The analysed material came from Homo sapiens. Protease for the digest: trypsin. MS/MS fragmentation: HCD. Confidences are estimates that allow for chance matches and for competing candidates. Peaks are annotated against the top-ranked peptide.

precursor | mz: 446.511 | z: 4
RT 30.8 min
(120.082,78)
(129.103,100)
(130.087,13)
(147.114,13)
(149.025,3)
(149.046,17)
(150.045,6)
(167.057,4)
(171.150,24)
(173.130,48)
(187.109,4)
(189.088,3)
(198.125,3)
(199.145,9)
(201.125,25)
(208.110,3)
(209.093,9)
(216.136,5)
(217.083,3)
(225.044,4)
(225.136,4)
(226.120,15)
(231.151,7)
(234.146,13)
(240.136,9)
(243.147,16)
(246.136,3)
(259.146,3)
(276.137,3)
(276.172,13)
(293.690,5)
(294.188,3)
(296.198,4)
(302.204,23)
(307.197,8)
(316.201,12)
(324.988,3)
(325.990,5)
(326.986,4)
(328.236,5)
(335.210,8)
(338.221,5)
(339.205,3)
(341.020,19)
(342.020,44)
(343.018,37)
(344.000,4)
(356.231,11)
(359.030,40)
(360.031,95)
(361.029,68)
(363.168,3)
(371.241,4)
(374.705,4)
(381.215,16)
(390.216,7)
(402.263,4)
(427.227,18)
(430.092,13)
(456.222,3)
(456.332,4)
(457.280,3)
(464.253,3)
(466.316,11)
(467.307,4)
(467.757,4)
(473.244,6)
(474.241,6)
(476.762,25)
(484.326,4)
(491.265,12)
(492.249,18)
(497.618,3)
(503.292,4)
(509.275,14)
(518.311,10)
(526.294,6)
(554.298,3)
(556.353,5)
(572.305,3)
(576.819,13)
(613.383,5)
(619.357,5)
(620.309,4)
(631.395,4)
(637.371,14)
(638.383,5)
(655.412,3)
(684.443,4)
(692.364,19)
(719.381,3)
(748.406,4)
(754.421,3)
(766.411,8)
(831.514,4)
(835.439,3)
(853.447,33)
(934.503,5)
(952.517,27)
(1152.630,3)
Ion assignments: y1 = 147.114, y2 = 234.146, y3 = 381.215, y4 = 509.275, y5 = 637.371, y6 = 766.411, y7 = 853.447, y7²⁺ = 427.227, y8 = 952.517, y8²⁺ = 476.762, y9²⁺ = 526.294, y10 = 1152.630, y10²⁺ = 576.819, y13³⁺ = 503.292, b2 = 276.172, b3 = 390.216, b4 = 518.311, b5 = 631.395, b5²⁺ = 316.201, b7 = 831.514, y1-H2O = 129.103, y1-NH3 = 130.087, y2-H2O = 216.136, y4-H2O = 491.265, y4-NH3 = 492.249, y4-H2O²⁺ = 246.136, y5-H2O = 619.357, y6-H2O = 748.406, y6-H2O²⁺ = 374.705, y7-H2O = 835.439, y8-H2O = 934.503, y8-H2O²⁺ = 467.757, b2-NH3 = 259.146, b5-H2O = 613.383, b5-H2O²⁺ = 307.197, b8-NH3²⁺ = 457.280, internal-NKI = 356.231, internal-QFS = 363.168, internal-KNK = 371.241, internal-KNKI = 484.326, F immonium = 120.082
Suggested sequence: FKNKITVVSEKQFSK - very high
Modifications: none
Explained intensity: 44%
Bond coverage: 13 of 14
Source protein: Ribosomal protein eL22-like (RPL22L1, Q6P5R6)
Position in protein: 60-74
Precursor neutral mass: 1782.015 Da